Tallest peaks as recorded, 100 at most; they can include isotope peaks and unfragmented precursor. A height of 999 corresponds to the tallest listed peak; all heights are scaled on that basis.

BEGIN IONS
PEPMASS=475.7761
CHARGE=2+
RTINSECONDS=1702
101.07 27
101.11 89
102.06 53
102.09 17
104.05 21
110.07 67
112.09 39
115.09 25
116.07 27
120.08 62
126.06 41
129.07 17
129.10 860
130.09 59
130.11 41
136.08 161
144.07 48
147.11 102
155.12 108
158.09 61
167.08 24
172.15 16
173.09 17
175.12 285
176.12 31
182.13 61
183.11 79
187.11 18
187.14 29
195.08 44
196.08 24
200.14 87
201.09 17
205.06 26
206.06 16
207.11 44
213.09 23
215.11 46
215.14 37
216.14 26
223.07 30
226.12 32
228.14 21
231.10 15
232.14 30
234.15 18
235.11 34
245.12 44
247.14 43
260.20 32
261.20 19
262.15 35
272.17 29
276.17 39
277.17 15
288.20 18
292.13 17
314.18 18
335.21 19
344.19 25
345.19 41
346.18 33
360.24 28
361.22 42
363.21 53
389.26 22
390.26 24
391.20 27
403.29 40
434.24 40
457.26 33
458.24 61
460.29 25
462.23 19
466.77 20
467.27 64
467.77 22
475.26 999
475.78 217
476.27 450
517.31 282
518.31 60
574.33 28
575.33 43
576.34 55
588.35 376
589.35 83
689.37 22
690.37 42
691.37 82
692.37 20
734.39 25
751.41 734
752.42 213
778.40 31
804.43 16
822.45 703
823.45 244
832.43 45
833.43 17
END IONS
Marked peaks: internal AG-CO 101.07, a1+ 101.11, R-NH3 immonium 112.09, internal AG 129.07, Y immonium 136.08, y1-NH3+ 158.09, a2+ 172.15, y1+ 175.12, y1+ 13C 176.12, b2-H2O+ 182.13, b2-NH3+ 183.11, internal VS 187.11, b2+ 200.14, internal AY-CO 207.11, internal AGV 228.14, internal AY 235.11, y2-NH3+ 245.12, y2+ 262.15, internal YAG 292.13, a3+ 335.21, y3-NH3+ 344.19, b3-H2O+ 345.19, b3-NH3+ 346.18, y3+ 361.22, b3+ 363.21, internal YAGV 391.20, b4+ 434.24, y4+ 460.29, prec-H2O++ 466.77, prec-NH3++ 467.27, prec-NH3++ 13C 467.77, prec++ 475.78, y5+ 517.31, y5+ 13C 518.31, y6+ 588.35, y6+ 13C 589.35, y7-NH3+ 734.39, y7+ 751.41, y7+ 13C 752.42, y8-H2O+ 804.43, y8+ 822.45, y8+ 13C 823.45
Putative peptide: KAYAGVVSR 99%
Chemical formula: C42H71N13O12
Matched intensity: 52%
Backbone bonds with an ion: 8 of 8
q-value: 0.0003
Protein: aldehyde dehydrogenase (NAD(+)) (A0A8R1WMM3)
Taxon: Bombyx mori
Neutral mass: 949.538 Da
Order not fixed by the main ion series: none

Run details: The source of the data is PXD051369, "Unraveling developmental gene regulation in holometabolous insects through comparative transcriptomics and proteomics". Species: Bombyx mori. Sample details: material: whole animal; time: pupa, day 3 post-pupation; stage: pupa. Protein cleavage by trypsin. Instrument used: Orbitrap Exploris 480. Fragmentation used: HCD.